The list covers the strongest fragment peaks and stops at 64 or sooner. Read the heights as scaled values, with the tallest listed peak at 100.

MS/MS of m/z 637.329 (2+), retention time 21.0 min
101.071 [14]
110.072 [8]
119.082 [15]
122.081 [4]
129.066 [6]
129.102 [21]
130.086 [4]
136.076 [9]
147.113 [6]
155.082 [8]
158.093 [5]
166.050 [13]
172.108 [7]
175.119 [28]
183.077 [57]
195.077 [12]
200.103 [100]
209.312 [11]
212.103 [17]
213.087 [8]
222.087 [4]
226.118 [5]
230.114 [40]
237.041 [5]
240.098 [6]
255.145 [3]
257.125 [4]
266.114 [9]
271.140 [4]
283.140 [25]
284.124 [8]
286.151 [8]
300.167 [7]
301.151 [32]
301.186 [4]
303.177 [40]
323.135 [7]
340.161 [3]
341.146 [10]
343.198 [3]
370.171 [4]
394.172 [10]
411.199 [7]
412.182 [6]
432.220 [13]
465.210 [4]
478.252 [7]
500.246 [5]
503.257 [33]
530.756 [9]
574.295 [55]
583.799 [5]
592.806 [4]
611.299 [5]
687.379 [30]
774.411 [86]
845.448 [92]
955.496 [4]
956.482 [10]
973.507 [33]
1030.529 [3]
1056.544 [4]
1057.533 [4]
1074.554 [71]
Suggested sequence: AQTQASLAAEQR [near certain]
Calculated mass: 1272.6422 Da; Matched intensity: 78%; Stretches of unproven order: A1-Q2
Peak assignments: 200.10 is b2, 845.45 is y8, 774.41 is y7, 1074.55 is y10, 183.08 is b2-17, 574.30 is y5, 303.18 is y2, 230.11 is int QT, 503.26 is y4, 973.51 is y9, 301.15 is b3, 687.38 is y6, 175.12 is y1, 283.14 is b3-18, 212.10 is int QT-18, 101.07 is immonium Q, 432.22 is y3, 956.48 is y9-17, 286.15 is y2-17, 284.12 is b3-17, 411.20 is b4-18, 172.11 is a2, 478.25 is y9-18^2, 412.18 is b4-17, 500.25 is b5, 158.09 is y1-17, 1056.54 is y10-18, 955.50 is y9-18, 592.81 is y11-18^2, 1057.53 is y10-17, 343.20 is int ASLA

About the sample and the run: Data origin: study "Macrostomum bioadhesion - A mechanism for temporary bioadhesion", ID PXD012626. The biological source of the sample is Macrostomum lignano. Sample details: strain: DV1. Protease for the digest: trypsin. How were the spectra acquired? On Q Exactive, using HCD.